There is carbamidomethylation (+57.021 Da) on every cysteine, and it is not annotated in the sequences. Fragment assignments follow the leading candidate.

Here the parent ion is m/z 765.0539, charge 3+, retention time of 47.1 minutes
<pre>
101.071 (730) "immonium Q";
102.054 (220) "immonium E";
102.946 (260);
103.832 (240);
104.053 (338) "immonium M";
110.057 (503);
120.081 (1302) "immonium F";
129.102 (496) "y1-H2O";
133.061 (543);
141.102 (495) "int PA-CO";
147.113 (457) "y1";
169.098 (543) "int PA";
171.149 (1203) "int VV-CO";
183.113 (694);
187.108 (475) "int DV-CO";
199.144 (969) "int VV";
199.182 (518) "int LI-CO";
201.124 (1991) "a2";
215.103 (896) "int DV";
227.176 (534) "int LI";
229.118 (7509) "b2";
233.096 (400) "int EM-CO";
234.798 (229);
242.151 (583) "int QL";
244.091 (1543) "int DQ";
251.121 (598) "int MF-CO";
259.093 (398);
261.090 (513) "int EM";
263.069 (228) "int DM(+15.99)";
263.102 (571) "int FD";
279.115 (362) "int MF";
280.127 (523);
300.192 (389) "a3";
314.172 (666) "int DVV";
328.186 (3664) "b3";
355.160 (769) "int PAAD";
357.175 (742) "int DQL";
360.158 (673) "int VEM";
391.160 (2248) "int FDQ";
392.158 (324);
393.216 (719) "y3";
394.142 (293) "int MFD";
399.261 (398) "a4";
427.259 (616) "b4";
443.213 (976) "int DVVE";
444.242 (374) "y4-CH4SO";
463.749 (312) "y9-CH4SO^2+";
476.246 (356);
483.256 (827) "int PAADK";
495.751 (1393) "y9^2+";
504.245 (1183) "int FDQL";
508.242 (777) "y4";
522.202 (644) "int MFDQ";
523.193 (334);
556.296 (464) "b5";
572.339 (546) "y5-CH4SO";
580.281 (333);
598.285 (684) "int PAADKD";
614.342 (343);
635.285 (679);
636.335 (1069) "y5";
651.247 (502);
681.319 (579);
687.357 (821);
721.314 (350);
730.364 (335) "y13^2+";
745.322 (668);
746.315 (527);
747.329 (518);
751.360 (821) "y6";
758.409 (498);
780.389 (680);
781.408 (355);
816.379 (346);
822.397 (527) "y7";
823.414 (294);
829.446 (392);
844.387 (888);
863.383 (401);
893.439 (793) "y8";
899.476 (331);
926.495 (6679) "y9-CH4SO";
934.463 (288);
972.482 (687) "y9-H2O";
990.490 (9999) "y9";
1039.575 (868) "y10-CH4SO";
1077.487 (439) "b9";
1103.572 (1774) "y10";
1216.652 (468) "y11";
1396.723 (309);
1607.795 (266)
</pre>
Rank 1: IDVVEMFDQLIPAADKDM(+15.99)VK - very high
PTMs: oxidation on M18 | Chemical formula: C101H165N23O33S2 | Calculated mass: 2292.1382 Da | Mass error: +0.7 ppm | Cleavages seen: 15 of 19 | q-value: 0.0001 | Protein match: Dihydrolipoyl dehydrogenase (lpdA, A0A191W1L6) | Position in protein: 201-220 | Neutral mass: 2292.140 Da

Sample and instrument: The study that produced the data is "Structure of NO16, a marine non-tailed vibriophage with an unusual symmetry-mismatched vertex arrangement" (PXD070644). The study's record names Vibrio anguillarum and Elsinorevirus NO16. Sample details: material: SDS-PAGE gel band (60 kDa) of purified phage preparation; extract: in-gel trypsin digestion. The enzyme used for digestion was trypsin. Instrument used: Orbitrap Exploris 240. Fragmentation used: HCD.